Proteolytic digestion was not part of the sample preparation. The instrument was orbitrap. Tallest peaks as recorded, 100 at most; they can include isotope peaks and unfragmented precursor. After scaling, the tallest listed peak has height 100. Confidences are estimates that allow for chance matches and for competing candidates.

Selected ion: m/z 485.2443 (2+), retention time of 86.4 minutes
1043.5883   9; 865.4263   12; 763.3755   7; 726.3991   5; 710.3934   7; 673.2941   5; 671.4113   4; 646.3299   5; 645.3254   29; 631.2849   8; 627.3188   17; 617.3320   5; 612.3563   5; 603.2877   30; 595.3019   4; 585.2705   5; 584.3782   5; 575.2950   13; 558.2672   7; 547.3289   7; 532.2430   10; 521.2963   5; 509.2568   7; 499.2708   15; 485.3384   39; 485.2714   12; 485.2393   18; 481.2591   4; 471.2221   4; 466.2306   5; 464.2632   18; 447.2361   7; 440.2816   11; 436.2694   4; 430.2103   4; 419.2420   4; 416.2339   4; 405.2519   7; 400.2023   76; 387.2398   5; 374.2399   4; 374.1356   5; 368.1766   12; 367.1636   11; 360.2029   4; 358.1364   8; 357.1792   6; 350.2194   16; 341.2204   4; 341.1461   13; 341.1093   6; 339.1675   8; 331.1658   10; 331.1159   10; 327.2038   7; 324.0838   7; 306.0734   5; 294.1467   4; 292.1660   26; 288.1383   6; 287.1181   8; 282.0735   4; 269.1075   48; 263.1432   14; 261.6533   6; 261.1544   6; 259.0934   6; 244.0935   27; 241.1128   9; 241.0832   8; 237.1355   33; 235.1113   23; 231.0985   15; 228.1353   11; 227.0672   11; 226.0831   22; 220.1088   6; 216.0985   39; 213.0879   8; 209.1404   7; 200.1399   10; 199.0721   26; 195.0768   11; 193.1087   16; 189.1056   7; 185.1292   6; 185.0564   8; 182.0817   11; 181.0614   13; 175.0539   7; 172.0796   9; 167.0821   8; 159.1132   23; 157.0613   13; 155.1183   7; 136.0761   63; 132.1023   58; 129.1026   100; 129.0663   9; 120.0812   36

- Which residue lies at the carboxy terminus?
  Leucine or isoleucine, L/I.

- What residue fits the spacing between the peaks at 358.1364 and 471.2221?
  A difference of 113.0857 is observed; it matches leucine or isoleucine (L/I), residue mass 113.0841.

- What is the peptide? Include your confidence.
  NENLVHMI
Assignment confidence: near certain
Next best: nothing close

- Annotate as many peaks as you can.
  132.1023 -> y1, 263.1432 -> y2, 400.2023 -> y3, 499.2708 -> y4, 612.3563 -> y5, 726.3991 -> y6, 244.0935 -> b2, 358.1364 -> b3, 471.2221 -> b4, 481.2591 -> y4-H2O, 226.0831 -> b2-H2O, 227.0672 -> b2-NH3, 341.1093 -> b3-NH3, 216.0985 -> a2, 327.2038 -> int(NLV), 339.1675 -> int(ENL-H2O), 350.2194 -> int(LVH), 357.1792 -> int(ENL), 368.1766 -> int(VHM), 464.2632 -> int(NLVH)